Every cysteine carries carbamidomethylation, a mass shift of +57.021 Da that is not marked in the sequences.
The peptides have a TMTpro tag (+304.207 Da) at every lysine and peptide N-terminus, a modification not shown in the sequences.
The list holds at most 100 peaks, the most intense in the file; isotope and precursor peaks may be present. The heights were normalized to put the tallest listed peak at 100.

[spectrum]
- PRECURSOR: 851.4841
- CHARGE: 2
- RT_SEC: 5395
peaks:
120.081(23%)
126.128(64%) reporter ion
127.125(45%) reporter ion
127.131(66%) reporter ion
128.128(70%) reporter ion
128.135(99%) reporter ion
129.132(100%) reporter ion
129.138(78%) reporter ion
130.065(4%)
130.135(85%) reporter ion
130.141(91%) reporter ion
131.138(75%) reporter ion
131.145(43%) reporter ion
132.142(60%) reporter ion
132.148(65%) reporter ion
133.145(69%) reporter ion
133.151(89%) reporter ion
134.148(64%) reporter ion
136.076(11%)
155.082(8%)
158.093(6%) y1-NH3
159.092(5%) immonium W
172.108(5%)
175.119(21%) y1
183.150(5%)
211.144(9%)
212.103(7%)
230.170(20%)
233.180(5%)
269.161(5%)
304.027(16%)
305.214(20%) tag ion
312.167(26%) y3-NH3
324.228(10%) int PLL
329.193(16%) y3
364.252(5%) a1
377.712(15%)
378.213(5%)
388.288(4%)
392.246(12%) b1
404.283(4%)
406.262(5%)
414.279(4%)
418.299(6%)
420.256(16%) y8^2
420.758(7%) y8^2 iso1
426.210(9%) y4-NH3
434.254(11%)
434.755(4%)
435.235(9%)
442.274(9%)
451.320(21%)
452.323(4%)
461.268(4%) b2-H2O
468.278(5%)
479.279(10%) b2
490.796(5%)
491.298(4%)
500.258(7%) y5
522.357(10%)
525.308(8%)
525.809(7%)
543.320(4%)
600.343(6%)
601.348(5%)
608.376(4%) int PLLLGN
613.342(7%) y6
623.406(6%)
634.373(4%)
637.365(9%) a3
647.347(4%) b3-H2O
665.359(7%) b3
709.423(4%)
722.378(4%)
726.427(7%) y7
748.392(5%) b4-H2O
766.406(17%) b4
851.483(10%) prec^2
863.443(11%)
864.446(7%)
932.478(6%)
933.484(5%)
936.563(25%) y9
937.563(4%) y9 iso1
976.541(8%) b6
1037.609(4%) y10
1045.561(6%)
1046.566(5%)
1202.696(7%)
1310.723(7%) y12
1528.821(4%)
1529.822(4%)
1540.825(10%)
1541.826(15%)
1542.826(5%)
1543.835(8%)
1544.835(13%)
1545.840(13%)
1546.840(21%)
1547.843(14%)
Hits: {"SSWTPLLLGNPGR": "99%"}
Monoisotopic mass: 1700.9534 Da
Matched intensity: 77%
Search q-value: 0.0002
Observed mass: 1700.954 Da

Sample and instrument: The sample is from Rattus norvegicus. The proteins had been digested by trypsin. Instrument used: Q Exactive HF. Fragmentation used: HCD.